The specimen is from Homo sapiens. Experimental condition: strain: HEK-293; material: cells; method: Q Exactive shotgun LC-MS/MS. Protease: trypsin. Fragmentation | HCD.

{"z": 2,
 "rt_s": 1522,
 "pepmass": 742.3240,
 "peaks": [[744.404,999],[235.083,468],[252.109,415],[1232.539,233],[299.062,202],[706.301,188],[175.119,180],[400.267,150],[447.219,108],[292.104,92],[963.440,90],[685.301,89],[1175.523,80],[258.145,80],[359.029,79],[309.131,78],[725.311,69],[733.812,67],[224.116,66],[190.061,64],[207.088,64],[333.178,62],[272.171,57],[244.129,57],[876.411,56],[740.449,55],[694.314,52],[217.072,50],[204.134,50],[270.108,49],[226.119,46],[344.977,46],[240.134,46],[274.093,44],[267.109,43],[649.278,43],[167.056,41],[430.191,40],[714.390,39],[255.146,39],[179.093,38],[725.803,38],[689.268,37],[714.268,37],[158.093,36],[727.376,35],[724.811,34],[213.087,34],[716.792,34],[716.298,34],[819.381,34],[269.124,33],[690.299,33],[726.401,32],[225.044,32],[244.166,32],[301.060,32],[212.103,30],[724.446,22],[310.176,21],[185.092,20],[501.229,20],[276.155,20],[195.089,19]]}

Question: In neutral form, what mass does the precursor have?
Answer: Evaluating 2 × (m/z − 1.00728) gives 1482.633 Da.

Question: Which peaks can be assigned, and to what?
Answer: internal-PD-CO = 185.09 | internal-HG = 195.09 | internal-PD = 213.09 | a2 = 224.12 | b2-NH3 = 235.08 | b2 = 252.11 | y2-H2O = 258.15 | internal-GPD = 270.11 | y2 = 276.16 | b3-NH3 = 292.10 | b3 = 309.13 | y3 = 333.18 | y4-NH3 = 430.19 | y4 = 447.22 | y6 = 649.28 | y14 2+ = 685.30 | y7-NH3 = 689.27 | y7 = 706.30 | precursor-NH3 2+ = 733.81 | y8 = 819.38 | y9 = 876.41 | y10 = 963.44 | y12 = 1175.52 | y13 = 1232.54

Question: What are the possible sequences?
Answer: NHGPDSGIGSDNGEK
Match confidence: 99%

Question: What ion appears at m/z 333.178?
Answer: The peak at m/z 333.178 is assigned to y3, which represents the last 3 residues (GEK), charge 1+.

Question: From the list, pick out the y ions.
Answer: y2, y3, y4, y6, y7, y8, y9, y10, y12, y13 and y14.